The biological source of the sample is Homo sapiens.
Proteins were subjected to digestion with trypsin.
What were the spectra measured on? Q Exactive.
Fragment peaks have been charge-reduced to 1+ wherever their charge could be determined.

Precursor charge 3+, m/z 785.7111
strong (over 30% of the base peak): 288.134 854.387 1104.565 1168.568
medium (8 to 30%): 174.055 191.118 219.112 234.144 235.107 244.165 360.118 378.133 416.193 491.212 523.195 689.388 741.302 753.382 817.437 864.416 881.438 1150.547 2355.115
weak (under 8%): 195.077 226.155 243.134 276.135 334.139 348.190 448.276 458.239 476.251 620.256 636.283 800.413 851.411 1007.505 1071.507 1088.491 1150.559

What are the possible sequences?
AFC(+57.02)SFQIYAVPW(+3.99)QGTM(+15.99)TLSK
ID confidence: fairly high

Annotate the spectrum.
234.14 y2, 448.28 y4, 753.38 y7, 881.44 y8, 1071.51 y9, 1168.57 y10, 219.11 b2, 741.30 b6, 854.39 b7, 1088.49 b9, 817.44 y8-CH4SO, 864.42 y8-NH3, 1104.57 y10-CH4SO, 1150.56 y10-H2O, 191.12 a2, 2355.12 precursor, 235.11 SF internal, 276.14 FQ internal, 288.13 PW(+3.99) internal, 348.19 IYA internal, 416.19 PW(+3.99)Q internal, 458.24 AVPW(+3.99) internal, 476.25 SFQI internal, 523.20 C(+57.02)SFQ internal

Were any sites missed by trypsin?
Missed sites: 0.

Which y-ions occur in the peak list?
y2, y4, y7, y8, y9 and y10.

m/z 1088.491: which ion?
You are looking at b9 at m/z 1088.491, which corresponds to the first 9 residues (AFCSFQIYA), charge 1+.